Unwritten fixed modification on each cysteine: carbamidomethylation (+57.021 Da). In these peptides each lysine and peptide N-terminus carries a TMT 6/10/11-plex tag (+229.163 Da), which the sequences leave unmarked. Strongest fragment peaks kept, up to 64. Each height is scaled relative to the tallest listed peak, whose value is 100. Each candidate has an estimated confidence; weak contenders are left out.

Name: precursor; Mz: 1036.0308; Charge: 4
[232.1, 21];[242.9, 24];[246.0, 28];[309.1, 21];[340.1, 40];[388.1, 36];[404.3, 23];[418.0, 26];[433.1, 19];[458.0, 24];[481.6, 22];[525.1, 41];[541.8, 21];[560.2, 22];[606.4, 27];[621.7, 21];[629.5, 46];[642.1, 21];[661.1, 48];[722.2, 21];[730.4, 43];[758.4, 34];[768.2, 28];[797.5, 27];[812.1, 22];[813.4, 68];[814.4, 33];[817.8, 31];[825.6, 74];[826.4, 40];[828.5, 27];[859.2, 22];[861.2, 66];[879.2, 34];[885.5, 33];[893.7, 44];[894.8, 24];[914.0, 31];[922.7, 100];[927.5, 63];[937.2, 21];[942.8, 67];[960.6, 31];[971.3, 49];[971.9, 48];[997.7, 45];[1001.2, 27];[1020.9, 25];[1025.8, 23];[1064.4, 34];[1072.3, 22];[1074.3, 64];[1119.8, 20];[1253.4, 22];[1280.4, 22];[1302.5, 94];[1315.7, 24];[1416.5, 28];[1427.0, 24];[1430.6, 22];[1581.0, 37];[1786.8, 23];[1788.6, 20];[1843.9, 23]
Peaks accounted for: -
Peptide call: not identified

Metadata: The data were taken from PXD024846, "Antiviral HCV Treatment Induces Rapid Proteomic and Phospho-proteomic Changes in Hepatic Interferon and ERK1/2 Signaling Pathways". Organism of origin: Homo sapiens. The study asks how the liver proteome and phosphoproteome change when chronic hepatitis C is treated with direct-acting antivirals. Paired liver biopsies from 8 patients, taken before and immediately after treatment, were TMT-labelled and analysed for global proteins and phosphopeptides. Sample conditions: material: liver biopsy; clinical group: chronic hepatitis C virus infection; treatment: before and after direct-acting antiviral therapy mixed in TMT plex. Measurements were performed with Orbitrap Fusion as the instrument. Fragments were measured at unit resolution, so match them within 0.5 m/z.